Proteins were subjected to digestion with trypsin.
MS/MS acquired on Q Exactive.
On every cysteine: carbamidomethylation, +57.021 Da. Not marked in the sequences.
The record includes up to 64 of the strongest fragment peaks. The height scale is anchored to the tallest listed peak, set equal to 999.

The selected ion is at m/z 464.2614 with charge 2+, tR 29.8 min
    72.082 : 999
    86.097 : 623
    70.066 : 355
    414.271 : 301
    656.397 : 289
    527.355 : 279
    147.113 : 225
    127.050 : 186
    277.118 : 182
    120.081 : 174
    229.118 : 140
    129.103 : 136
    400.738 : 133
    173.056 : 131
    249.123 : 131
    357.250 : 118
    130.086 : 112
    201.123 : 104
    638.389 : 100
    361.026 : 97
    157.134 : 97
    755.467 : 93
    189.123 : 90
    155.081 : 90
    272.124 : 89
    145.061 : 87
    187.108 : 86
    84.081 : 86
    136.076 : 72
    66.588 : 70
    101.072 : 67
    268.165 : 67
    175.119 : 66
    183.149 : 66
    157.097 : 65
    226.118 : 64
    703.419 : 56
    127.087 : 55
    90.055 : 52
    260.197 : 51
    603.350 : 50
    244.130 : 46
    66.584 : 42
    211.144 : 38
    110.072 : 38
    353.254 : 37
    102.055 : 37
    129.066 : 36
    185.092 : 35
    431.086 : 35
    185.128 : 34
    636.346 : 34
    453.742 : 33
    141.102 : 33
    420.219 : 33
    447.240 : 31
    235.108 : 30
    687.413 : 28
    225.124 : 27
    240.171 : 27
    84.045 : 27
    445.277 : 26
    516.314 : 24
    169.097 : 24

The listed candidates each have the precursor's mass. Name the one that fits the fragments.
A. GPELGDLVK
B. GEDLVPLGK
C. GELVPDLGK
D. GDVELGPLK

D, peptide GDVELGPLK.

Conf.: 99%
Peak labels: 72.082 imm(V), 86.097 imm(L/I), 70.066 imm(P), 414.271 y(4), 656.397 y(6), 527.355 y(5), 147.113 y(1), 229.118 VE internal, 129.103 y(1)-H2O, 173.056 b(2), 357.250 y(3), 130.086 y(1)-NH3, 201.123 VE-CO internal, 638.389 y(6)-H2O, 755.467 y(7), 155.081 GP internal, 272.124 b(3), 145.061 a(2), 84.081 imm(K-NH3), 268.165 LGP internal, 183.149 PL-CO internal, 127.087 GP-CO internal, 260.197 y(2), 244.130 a(3), 211.144 PL internal, 102.055 imm(E), 84.045 imm(E-H2O)